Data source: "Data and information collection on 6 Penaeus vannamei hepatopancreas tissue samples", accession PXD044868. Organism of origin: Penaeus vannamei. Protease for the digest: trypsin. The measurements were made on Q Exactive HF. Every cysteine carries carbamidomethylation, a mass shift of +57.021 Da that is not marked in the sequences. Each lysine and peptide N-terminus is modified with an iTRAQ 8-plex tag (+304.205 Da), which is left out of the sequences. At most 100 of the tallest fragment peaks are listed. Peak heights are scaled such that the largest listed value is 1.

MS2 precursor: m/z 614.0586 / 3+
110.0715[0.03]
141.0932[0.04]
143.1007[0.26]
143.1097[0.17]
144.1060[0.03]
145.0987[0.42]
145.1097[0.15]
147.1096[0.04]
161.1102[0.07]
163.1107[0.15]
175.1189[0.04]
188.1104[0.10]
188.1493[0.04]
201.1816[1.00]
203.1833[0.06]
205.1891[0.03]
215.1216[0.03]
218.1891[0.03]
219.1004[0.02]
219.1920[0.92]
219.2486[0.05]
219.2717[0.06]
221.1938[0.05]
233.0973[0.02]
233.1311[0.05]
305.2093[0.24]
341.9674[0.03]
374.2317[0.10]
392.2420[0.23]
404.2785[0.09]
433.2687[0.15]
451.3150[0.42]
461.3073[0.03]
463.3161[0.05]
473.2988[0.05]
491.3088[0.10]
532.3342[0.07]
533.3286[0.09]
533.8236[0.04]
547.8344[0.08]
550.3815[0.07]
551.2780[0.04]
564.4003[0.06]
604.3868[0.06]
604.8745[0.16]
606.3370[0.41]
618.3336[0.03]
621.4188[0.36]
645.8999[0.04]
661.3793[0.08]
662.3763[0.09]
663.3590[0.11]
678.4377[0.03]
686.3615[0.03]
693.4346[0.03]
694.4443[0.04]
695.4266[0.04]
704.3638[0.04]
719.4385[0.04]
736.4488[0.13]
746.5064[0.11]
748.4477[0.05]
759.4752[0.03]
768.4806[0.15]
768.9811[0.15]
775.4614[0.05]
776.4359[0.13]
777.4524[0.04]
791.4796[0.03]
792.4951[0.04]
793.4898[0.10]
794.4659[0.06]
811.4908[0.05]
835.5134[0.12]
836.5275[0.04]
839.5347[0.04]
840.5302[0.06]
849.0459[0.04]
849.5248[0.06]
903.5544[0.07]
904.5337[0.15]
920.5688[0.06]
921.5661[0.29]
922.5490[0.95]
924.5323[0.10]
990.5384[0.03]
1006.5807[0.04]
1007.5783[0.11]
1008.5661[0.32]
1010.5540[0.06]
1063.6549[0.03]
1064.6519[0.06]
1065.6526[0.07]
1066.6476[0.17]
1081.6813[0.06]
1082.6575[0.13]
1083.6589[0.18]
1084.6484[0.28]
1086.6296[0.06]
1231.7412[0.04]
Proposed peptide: VEEKPVVK
ID confidence: 0.90
Other candidates: nothing close
PTMs: only the fixed ones
Molecular formula: C63[13C]21H146N19[15N]3O22
Theoretical neutral mass: 1839.1598 Da
Error: -3.1 ppm
Matched intensity: 10%
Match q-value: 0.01
Source protein: Ankyrin-2-like (C7M84_009642, A0A423T6A9)
Position in protein: 1805-1812
Species: Penaeus vannamei
Precursor neutral mass: 1839.154 Da
Order taken from the database: E3-K4, P5-V6
Marked peaks:
305.2093 cleaved tag
404.2785 b1
451.3150 y1
533.3286 b2
547.8344 b4++
550.3815 y2
645.8999 b6++
695.4266 b7++
746.5064 y4